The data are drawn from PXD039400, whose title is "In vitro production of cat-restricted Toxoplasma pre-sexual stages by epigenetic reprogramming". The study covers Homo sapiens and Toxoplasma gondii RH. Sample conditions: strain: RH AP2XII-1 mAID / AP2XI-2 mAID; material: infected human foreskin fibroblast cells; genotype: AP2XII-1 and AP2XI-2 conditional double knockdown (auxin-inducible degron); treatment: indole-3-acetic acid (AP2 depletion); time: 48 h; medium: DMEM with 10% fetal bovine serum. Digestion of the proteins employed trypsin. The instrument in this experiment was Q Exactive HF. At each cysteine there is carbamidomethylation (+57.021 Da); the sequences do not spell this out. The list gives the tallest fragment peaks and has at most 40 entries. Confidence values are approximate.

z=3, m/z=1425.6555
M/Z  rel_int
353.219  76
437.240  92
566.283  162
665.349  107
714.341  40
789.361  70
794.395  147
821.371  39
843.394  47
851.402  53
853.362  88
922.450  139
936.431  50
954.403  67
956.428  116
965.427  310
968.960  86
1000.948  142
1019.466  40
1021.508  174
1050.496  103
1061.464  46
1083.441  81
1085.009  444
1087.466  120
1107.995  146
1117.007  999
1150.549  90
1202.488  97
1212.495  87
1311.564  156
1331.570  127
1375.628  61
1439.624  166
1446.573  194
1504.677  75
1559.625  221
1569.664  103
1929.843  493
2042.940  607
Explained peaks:
y20^2 1117.007
b18 2042.940
b17 1929.843
y20-CH4SO^2 1085.009
b17^2 965.427
y13 1439.624
int(PPLEE) 566.283
y11 1311.564
y20-H2O^2 1107.995
b10 1087.466
b17-H2O^2 956.428
int(PPLEEV) 665.349
int(PPLE) 437.240
y7 853.362
y10 1212.495
y9 1083.441
b4-H2O 353.219
y7-CH4SO 789.361
y8 954.403
y13-CH4SO 1375.628
b8 843.394
Proposed sequence: LGLSIDEDDEELRAEEDLPPLEEVEGAVEETSKM[Oxidation]EEVD
Posterior probability: 90%
Other contenders: none in contention
Modifications: oxidation on M34
Theoretical neutral mass: 4273.9319 Da
Error: +3.0 ppm
Matched intensity: 70%
Protein's organism: Toxoplasma gondii
Order not shown by the fragments: L1-D8, D9-E10, E11-D17, P19-E25, G26-A27, S32-D38